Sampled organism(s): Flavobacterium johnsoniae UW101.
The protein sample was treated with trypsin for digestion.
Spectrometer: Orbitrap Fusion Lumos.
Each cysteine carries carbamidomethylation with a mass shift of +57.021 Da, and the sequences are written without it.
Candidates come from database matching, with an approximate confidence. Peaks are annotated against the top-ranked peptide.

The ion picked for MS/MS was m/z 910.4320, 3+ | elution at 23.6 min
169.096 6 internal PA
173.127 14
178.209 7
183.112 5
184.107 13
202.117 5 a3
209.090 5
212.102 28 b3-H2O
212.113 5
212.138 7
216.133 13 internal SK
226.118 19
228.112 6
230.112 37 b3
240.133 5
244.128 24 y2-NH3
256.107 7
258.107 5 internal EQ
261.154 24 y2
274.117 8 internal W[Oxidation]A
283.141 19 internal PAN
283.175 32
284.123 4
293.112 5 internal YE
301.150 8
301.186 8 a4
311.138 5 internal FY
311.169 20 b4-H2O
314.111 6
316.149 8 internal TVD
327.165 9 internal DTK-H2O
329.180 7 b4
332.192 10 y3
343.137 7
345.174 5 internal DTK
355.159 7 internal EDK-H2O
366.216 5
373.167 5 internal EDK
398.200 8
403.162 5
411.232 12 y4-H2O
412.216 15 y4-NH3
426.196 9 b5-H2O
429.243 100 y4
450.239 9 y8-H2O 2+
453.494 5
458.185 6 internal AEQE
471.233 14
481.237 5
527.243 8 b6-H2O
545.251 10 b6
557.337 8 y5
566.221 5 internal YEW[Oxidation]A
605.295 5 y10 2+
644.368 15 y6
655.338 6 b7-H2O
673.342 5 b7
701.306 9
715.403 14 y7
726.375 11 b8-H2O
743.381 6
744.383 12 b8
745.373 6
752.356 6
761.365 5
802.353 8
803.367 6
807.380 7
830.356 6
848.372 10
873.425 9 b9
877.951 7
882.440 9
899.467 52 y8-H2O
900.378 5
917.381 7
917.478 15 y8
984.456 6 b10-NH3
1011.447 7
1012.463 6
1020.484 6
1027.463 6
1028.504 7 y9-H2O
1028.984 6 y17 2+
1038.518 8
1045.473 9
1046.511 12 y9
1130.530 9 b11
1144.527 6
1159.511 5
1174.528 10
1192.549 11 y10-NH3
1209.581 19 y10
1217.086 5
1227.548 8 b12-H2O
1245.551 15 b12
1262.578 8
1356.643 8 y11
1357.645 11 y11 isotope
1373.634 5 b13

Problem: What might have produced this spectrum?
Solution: AGTVDTKAEQEDKFYEW[Oxidation]ASKPANK, high, 90%

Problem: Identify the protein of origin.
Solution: Dipeptidyl-peptidase (Fjoh_0416, A5FMW8), residues 341 to 364.

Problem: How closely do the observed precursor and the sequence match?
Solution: Compared with the calculated m/z (910.4400), the error amounts to -8.7 ppm.

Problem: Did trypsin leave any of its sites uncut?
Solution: It contains 2, located after K7 and K13.

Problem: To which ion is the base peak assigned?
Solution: That's y4 at m/z 429.243, in other words the last 4 residues (PANK), charge 1+.